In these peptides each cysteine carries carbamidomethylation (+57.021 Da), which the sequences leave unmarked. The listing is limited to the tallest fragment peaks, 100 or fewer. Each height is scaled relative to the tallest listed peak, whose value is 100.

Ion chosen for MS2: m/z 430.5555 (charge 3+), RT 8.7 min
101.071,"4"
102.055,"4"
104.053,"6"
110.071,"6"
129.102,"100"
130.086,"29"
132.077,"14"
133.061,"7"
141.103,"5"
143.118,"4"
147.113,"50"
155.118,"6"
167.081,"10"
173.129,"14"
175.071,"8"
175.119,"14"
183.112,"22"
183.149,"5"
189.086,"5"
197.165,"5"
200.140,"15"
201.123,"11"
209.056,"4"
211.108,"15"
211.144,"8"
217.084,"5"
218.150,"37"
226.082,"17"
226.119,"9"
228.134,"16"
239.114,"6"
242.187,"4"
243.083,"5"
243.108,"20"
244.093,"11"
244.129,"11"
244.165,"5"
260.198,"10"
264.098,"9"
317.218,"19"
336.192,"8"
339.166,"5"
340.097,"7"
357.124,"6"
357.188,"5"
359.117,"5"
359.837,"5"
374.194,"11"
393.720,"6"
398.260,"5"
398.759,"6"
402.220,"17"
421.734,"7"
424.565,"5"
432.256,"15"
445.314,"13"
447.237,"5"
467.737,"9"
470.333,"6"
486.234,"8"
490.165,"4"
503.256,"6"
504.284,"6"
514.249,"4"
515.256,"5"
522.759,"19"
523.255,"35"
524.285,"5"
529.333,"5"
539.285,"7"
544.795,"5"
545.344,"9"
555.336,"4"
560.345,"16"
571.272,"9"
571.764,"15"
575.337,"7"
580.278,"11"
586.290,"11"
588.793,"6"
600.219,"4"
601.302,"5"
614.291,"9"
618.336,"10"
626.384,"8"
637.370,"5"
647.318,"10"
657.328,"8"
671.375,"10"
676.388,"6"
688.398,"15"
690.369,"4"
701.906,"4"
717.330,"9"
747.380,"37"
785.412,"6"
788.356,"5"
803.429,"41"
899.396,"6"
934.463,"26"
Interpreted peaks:
101.07 → Imm-Q
104.05 → Imm-M
129.10 → y1-H2O
130.09 → y1-NH3
147.11 → y1
200.14 → a2
201.12 → y2-NH3
211.11 → b2-NH3
218.15 → y2
228.13 → b2
317.22 → y3
336.19 → y6-NH3 2+
339.17 → b3-NH3
359.12 → int. DQD
402.22 → y7 2+
445.31 → y4
467.74 → y8 2+
522.76 → y9-H2O 2+
523.26 → y9-NH3 2+
560.35 → y5
580.28 → y10-NH3 2+
588.79 → y10 2+
671.38 → y6-NH3
688.40 → y6
785.41 → y7-H2O
803.43 → y7
934.46 → y8
Possible identities:
1) LNQMDQDKVAK: secure, 99%
Modified residues: none
Molecular formula: C53H92N16O19S
Theoretical neutral mass: 1288.6445 Da
Precursor mass error: +0.1 ppm
Matched intensity: 48%
Cleavages seen: 10 of 10
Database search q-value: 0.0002
Protein's organism: Homo sapiens
Measured neutral mass: 1288.645 Da
Stretches of unproven order: none

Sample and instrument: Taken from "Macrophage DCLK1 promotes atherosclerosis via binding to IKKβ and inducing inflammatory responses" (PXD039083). Sample source (organism): Homo sapiens. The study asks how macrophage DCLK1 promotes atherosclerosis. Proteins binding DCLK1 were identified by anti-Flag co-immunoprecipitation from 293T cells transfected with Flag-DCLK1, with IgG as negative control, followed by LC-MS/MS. Sample details: strain: HEK293T; material: cell lysate immunoprecipitate; genotype: Flag-DCLK1 overexpression; extract: co-immunoprecipitation. Protease for the digest: trypsin. Instrument: Q Exactive Plus, HCD.